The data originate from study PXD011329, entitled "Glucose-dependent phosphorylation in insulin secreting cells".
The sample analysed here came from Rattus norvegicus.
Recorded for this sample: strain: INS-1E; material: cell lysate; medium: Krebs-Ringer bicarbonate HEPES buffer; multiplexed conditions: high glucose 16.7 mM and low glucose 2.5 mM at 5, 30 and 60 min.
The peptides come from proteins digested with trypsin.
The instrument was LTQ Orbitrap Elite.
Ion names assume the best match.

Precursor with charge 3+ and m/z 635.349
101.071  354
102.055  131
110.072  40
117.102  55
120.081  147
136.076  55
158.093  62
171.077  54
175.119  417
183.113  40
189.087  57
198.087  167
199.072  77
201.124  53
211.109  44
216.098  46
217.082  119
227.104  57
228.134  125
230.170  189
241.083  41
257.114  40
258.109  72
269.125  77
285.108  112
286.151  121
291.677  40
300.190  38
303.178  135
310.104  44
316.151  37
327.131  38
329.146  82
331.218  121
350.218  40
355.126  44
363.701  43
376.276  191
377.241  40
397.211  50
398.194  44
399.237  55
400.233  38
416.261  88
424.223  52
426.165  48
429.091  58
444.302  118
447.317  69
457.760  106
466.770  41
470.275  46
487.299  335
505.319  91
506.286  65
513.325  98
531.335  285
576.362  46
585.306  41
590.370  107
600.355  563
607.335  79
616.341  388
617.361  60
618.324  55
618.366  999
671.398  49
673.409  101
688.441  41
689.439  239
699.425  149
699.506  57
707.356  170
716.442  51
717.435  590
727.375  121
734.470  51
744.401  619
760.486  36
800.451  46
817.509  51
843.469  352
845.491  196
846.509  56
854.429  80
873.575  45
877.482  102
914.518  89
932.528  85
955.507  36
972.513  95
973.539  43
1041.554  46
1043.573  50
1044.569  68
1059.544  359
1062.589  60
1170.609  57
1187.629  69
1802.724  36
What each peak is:
101.07: imm Q
102.06: imm E
158.09: y1-NH3
175.12: y1
183.11: int LS-H2O
189.09: int SE-CO
198.09: int QS-H2O
199.07: int SE-H2O
201.12: int LS
216.10: int QS
217.08: int SE
228.13: int VQ
230.17: cleaved tag
258.11: int QE
286.15: y2-NH3
303.18: y2
316.15: int SEV
329.15: int QEA
331.22: b1
363.70: y6-H2O++
399.24: y3-NH3
416.26: y3
444.30: b2
470.28: y4-NH3
487.30: y4
513.33: b3-H2O
531.34: b3
585.31: y10-H2O++
590.37: a4
600.36: b4-H2O
616.34: y5
618.37: b4
689.44: a5
699.43: b5-H2O
717.44: b5
727.38: y6-NH3
744.40: y6
843.47: y7
845.49: b6
914.52: b7-H2O
932.53: b7
972.51: y8
1059.54: y9
Plausible peptides:
1) [TMT6plex]-TLSSVQSEVQEALQR	confident
Modifications: a TMT 6/10/11-plex tag on the N-terminus
Calculated monoisotopic mass: 1903.0214 Da
Bond coverage: 14 of 14
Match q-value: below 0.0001
Protein: Nucleoprotein TPR (Tpr, F1MA98)
Organism: Rattus norvegicus
Precursor neutral mass: 1903.025 Da